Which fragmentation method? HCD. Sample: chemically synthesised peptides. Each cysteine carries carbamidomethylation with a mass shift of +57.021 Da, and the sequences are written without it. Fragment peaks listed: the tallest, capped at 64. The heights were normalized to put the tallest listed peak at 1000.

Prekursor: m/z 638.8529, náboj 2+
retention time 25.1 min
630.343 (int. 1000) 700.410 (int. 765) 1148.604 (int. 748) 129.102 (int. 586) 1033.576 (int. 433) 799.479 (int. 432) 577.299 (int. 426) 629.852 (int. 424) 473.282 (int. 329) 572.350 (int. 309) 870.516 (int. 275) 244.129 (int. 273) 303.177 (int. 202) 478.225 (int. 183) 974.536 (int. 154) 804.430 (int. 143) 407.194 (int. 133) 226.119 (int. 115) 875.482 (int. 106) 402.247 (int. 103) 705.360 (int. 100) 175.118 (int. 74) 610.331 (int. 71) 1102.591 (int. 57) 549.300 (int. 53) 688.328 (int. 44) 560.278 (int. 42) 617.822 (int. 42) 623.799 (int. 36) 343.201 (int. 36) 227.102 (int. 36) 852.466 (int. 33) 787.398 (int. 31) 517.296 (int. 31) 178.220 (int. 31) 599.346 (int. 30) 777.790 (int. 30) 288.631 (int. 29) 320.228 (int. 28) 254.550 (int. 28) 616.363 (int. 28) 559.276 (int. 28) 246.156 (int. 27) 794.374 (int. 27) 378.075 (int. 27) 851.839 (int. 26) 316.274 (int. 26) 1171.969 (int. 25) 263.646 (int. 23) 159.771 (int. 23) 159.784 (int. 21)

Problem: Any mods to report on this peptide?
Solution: Nope.

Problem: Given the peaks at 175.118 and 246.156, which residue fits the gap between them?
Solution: Taking the difference yields 71.038, in agreement with alanine (A), residue mass 71.037.

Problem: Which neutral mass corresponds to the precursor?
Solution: Result 1275.691 Da; calc: (m/z − 1.00728) × 2.

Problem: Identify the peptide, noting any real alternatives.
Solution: KDYAVQVAVGAR (very strong)

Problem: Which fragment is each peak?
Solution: 175.12 y1, 226.12 b2-H2O, 227.10 b2-NH3, 244.13 b2, 246.16 y2, 303.18 y3, 402.25 y4, 407.19 b3, 473.28 y5, 478.23 b4, 517.30 y10²⁺, 549.30 a5, 560.28 b5-NH3, 572.35 y6, 577.30 b5, 629.85 p-H2O²⁺, 630.34 p-NH3²⁺, 688.33 b6-NH3, 700.41 y7, 705.36 b6, 787.40 b7-NH3, 799.48 y8, 804.43 b7, 870.52 y9, 974.54 b9, 1033.58 y10, 1102.59 b11, 1148.60 y11

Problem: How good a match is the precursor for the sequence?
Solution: With a calculated m/z of 638.8540, the error comes to -1.8 ppm.

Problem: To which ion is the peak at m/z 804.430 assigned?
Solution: The peak at m/z 804.430 is assigned to b7, which represents the first 7 residues (KDYAVQV), charge 1+.